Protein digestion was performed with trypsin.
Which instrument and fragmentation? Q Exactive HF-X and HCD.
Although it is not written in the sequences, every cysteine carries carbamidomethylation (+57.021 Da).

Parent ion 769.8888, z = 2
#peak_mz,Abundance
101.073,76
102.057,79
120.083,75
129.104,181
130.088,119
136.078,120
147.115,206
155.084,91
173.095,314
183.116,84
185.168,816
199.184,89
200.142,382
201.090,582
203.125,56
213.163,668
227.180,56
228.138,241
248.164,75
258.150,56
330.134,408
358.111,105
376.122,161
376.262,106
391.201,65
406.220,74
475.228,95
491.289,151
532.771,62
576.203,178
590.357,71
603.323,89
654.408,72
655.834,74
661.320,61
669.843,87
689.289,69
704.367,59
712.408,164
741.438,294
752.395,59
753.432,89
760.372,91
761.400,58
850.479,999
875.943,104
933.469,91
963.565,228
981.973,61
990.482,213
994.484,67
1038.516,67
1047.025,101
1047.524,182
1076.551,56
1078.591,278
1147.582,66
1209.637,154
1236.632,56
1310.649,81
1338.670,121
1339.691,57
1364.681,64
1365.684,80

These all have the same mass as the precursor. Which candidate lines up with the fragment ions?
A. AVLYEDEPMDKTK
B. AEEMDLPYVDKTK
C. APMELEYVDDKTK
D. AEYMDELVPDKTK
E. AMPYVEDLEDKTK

AEEMDLPYVDKTK, labeled B.

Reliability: confident
Annotation:
- 850.479: y7
- 201.090: b2
- 330.134: b3
- 173.095: a2
- 1078.591: y9
- 963.565: y8
- 147.115: y1
- 129.104: y1-H2O
- 576.203: b5
- 376.122: int(EMD)
- 1209.637: y10
- 491.289: y4
- 1338.670: y11
- 136.078: imm(Y)
- 130.088: y1-NH3
- 376.262: y3
- 358.111: int(EMD-H2O)
- 475.228: int(PYVD)
- 753.432: y6
- 603.323: int(PYVDK)
- 669.843: y11²⁺
- 102.057: imm(E)
- 248.164: y2
- 590.357: y5
- 689.289: b6
- 704.367: int(PYVDKT)